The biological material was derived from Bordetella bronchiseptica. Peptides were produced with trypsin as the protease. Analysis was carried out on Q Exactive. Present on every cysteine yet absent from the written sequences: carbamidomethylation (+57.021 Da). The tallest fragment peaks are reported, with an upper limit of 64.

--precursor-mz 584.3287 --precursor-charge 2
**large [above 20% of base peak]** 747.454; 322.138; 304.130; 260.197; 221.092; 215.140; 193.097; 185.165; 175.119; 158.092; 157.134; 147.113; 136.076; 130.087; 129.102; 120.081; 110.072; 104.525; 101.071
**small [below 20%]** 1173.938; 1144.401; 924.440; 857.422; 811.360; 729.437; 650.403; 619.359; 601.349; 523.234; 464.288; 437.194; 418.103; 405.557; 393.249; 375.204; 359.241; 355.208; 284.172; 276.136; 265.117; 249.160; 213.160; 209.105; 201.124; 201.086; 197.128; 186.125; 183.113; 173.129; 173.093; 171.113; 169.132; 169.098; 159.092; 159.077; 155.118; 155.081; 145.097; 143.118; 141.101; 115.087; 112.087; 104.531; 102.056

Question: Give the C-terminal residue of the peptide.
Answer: Lysine, symbol K.

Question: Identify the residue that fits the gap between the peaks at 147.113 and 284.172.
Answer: Observed difference: 137.059. Matching residue: histidine (H). Residue mass: 137.059.

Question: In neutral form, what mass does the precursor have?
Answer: The expression (m/z − 1.00728) × 2 evaluates to 1166.643 Da.

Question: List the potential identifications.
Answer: GYTVPPVVAHK
P(correct): 99%

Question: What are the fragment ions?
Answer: 110.072 [immonium H], 129.102 [y1-H2O], 130.087 [y1-NH3], 136.076 [immonium Y], 147.113 [y1], 193.097 [a2], 221.092 [b2], 284.172 [y2], 304.130 [b3-H2O], 322.138 [b3], 355.208 [y3], 393.249 [int VPPV], 464.288 [int PPVVA], 601.349 [int PPVVAH], 650.403 [y6], 747.454 [y7]

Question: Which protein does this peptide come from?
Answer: Glutathione hydrolase proenzyme (ggt_3, A0ABR4RF43), residues 154 to 164.